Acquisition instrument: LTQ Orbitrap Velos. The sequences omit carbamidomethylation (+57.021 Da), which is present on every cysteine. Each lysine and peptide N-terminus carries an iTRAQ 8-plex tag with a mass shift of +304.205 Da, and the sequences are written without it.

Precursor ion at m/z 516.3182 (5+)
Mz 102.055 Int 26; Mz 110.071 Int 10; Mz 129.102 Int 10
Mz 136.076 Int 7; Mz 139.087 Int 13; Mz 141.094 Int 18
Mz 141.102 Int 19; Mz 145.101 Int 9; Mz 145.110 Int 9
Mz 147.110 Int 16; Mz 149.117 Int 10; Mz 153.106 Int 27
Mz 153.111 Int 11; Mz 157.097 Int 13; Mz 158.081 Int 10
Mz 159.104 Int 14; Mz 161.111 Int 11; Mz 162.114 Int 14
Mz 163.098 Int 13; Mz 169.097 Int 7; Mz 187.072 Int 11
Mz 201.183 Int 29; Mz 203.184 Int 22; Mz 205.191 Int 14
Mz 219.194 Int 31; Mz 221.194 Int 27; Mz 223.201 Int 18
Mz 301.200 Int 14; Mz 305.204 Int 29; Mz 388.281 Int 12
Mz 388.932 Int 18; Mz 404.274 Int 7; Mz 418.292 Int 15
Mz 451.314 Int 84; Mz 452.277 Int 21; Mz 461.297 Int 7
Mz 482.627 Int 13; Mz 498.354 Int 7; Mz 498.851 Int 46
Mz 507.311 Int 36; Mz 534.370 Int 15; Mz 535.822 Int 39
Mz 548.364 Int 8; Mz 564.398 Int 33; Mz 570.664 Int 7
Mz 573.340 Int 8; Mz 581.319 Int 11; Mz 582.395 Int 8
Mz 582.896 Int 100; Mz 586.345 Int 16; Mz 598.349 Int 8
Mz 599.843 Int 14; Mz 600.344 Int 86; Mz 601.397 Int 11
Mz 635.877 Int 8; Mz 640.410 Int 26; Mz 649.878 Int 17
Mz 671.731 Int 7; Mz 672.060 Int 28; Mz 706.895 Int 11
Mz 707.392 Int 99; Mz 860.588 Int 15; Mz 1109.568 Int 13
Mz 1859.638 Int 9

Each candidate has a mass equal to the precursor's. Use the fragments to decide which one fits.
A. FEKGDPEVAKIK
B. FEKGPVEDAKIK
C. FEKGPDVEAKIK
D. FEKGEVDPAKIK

D fits best. Matched b and y ion counts: 9 for A, 9 for B, 9 for C and 15 for D.

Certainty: 99%
Peaks accounted for: 102.055 is imm. E | 141.102 is internal PA-28 | 169.097 is internal PA | 187.072 is internal GE | 388.932 is y5^3 | 451.314 is y1 | 452.277 is b1 | 498.851 is y3^2 | 507.311 is b3^2 | 534.370 is y4^2 | 535.822 is b4^2 | 564.398 is y2 | 581.319 is b2 | 582.896 is y5^2 | 600.344 is b5^2 | 601.397 is internal PAK | 640.410 is y6^2 | 649.878 is b6^2 | 672.060 is b10^3 | 707.392 is b7^2